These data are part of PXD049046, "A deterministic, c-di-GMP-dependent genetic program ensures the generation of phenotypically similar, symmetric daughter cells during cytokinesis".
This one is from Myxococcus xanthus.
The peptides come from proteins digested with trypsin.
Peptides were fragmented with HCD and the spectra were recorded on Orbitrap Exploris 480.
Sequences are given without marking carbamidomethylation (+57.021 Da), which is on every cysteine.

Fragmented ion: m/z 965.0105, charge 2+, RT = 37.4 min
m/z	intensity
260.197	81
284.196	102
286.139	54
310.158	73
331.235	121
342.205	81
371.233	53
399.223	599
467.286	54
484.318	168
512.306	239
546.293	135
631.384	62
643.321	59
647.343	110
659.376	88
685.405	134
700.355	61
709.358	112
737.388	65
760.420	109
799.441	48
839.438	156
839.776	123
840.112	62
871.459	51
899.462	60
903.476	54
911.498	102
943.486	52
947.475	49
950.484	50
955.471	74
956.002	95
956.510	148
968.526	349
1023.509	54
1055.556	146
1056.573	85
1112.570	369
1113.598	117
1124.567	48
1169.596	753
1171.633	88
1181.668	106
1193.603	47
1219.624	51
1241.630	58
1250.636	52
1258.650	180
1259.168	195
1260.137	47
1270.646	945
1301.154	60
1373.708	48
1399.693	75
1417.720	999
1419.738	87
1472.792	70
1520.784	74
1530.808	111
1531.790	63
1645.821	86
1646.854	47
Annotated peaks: y2 +LK (260.197), y3 +A (331.235), y4 +K(bio) (685.405), y6 +PE (911.498), y7 +G (968.526), y8 +S (1055.556), y9 +G (1112.570), y10 +G (1169.596), y11 +T (1270.646), y12 +F (1417.720), y12²⁺ (709.358), y13 +I (1530.808), y14 +D (1645.821), b3 +GLL (284.196), b4 +D (399.223), b5 +I (512.306), b6 +F (659.376), b7 +T (760.420), y12-H2O (1399.693), y12-H2O²⁺ (700.355), b8-H2O (799.441), b10-H2O (943.486), a6 (631.384), parent-H2O²⁺ (956.002), int. LLD (342.205), parent-H2O²⁺ iso1 (956.510)
Proposed peptide: GLLDIFTGGSGPEK(bio)ALK, good
Modified residues: biotinylation on K14; Precursor mass error: -0.7 ppm; Matched intensity: 67%; Backbone bonds with an ion: 12 of 16; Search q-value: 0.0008; Measured neutral mass: 1928.006 Da